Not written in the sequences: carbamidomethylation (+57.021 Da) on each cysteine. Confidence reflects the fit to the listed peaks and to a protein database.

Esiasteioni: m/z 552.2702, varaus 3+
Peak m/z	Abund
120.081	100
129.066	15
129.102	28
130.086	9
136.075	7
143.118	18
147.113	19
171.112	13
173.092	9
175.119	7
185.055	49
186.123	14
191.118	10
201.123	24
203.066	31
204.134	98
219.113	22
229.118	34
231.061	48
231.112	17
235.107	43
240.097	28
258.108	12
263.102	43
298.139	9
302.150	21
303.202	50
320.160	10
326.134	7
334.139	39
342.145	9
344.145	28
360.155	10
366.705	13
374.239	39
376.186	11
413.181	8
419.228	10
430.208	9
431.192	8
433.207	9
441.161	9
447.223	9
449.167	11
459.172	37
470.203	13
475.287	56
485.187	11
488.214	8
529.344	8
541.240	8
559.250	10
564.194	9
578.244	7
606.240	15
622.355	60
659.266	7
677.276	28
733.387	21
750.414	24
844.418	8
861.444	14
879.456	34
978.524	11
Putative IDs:
  DDLDFAVEQFTAVGK 0.99
PTMs: none | Elemental formula: C74H111N17O26 | Calculated monoisotopic mass: 1653.7886 Da | Mass error: +0.1 ppm | Explained intensity: 83% | Protein match: 8-amino-7-oxononanoate synthase (COPRO5265_1289, B5Y9Z4)
Matched peaks:
ion	m/z
F immonium	120.081
y1-H2O	129.102
y1-NH3	130.086
internal AV-CO	143.118
y1	147.113
internal AV	171.112
internal TA	173.092
y2-H2O	186.123
internal FA-CO	191.118
internal DL-CO	201.123
a2	203.066
y2	204.134
internal FA	219.113
internal DL	229.118
b2	231.061
internal DF-CO	235.107
internal EQ-H2O	240.097
internal EQ	258.108
internal DF	263.102
internal FTA-H2O	302.150
y3	303.202
internal FTA	320.160
b3-H2O	326.134
internal DFA	334.139
b3	344.145
y7-H2O(2+)	366.705
y4	374.239
internal LDF	376.186
internal FTAV	419.228
internal DFAV	433.207
b4-H2O	441.161
internal LDFA	447.223
b4	459.172
y5	475.287
a5	578.244
b5	606.240
y6	622.355
b6-H2O	659.266
b6	677.276
y7-NH3	733.387
y7	750.414
y8-H2O	861.444
y8	879.456
y9	978.524

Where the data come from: Recorded for this sample: organism: SEM1b microbial consortium (Ruminiclostridium thermocellum, Coprothermobacter proteolyticus, Methanothermobacter thermautotrophicus and others); material: cells from culture; medium: spruce cellulose medium; time: 13 h. Enzyme: trypsin. MS instrument: Q Exactive | fragmentation: HCD.